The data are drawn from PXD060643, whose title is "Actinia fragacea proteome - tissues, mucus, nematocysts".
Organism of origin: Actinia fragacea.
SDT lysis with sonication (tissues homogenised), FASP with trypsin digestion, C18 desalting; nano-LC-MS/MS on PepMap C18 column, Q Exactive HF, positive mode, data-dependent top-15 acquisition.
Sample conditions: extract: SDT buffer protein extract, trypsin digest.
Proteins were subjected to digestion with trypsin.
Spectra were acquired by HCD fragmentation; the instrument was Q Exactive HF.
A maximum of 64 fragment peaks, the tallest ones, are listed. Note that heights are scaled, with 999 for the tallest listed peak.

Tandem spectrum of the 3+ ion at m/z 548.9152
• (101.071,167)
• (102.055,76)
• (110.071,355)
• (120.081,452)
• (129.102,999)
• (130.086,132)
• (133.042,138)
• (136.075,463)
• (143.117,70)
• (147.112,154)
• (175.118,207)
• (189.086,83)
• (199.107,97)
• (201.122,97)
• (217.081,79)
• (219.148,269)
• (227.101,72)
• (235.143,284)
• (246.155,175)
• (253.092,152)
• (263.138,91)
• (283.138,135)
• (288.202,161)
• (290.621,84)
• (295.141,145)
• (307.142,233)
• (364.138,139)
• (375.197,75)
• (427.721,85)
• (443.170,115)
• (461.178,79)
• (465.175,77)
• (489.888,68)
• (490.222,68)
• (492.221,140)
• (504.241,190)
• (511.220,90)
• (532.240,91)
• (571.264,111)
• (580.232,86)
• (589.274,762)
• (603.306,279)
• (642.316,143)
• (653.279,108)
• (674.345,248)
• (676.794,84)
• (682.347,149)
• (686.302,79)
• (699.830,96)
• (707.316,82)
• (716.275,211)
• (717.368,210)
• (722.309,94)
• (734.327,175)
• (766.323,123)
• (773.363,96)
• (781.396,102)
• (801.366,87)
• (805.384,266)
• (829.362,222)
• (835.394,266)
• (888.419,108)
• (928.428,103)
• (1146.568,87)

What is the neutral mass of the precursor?
Mass (neutral) 1643.724 Da, computed as (m/z − 1.00728) × 3.

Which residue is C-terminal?
R, that is, arginine.

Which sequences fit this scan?
LPETDHM[Oxidation]MAVEEAR
Assignment confidence: strong
Competing matches: LPETDH[Oxidation]MMAVEEAR, very weak

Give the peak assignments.
102.055  immonium E
110.071  immonium H
175.118  y1
246.155  y2
375.197  y3
504.241  y4
511.220  y13+++
603.306  y5
653.279  y11++
674.345  y6
734.327  y13-CH4SO++
766.323  y13++
805.384  y7
888.419  y8-CH4SO